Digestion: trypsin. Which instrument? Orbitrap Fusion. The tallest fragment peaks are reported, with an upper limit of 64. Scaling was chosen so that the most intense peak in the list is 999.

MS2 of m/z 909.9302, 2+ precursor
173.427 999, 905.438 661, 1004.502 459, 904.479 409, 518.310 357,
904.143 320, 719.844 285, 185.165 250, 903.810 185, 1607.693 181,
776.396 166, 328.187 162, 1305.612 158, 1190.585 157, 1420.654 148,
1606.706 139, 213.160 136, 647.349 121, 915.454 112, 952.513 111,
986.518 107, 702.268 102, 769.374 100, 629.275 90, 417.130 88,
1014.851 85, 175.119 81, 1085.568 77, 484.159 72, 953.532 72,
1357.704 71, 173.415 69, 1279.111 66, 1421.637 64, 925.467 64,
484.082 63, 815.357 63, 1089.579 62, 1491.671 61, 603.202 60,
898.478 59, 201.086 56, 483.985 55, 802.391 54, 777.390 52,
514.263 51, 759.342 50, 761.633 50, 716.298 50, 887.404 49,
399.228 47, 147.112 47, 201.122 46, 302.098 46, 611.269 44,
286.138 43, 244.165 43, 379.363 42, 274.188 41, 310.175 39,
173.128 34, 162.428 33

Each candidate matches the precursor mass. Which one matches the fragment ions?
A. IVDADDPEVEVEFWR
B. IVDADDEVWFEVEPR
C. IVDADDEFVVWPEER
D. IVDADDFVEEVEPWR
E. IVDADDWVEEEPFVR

Chosen: E (IVDADDWVEEEPFVR).

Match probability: 0.99
Peak identities: y7 905.438, y8 1004.502, y4 518.310, a2 185.165, y6 776.396, b3 328.187, y10 1305.612, y9 1190.585, y13 1606.706, b2 213.160, y5 647.349, b6 629.275, y1 175.119, b7 815.357, y12 1491.671, b4 399.228, int(DAD) 302.098, b6-H2O 611.269, int(VDA) 286.138, y2 274.188, b3-H2O 310.175